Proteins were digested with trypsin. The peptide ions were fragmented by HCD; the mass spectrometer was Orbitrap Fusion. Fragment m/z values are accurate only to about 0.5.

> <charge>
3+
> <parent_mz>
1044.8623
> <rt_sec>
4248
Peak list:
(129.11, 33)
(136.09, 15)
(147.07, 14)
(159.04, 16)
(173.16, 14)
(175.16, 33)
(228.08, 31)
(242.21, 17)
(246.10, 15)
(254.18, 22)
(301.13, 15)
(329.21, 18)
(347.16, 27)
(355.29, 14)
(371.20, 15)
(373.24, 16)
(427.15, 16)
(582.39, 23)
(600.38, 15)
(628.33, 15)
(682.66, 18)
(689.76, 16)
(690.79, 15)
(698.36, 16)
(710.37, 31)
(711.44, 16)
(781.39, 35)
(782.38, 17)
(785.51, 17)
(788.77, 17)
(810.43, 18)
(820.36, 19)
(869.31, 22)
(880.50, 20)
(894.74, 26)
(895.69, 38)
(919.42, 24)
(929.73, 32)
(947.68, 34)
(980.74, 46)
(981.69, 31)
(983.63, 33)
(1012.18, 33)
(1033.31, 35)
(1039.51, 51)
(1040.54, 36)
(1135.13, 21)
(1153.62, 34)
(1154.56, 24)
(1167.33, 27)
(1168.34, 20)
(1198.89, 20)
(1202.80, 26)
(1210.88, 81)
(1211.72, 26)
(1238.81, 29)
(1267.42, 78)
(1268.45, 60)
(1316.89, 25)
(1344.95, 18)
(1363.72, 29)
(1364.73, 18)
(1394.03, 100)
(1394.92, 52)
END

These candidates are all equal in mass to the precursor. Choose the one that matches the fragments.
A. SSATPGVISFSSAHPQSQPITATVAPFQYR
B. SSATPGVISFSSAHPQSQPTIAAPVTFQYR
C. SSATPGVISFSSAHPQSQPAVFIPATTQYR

Answer: A
Matches (b and y ions) = 21 for A, 15 for B and 13 for C.

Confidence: 99%
Explained peaks:
  136.09 imm(Y)
  147.07 a2
  175.16 y1
  228.08 b3-H2O
  246.10 b3
  329.21 b4-H2O
  347.16 b4
  582.39 b7-H2O
  600.38 b7
  682.66 y12++
  710.37 y5
  711.44 y5 M+1
  781.39 y6
  880.50 y7
  929.73 y26+++
  1153.62 y10
  1154.56 y10 M+1
  1167.33 y21++
  1210.88 y22++
  1267.42 y23++
  1316.89 y24++
  1363.72 y12
  1364.73 y12 M+1
  1394.03 y26++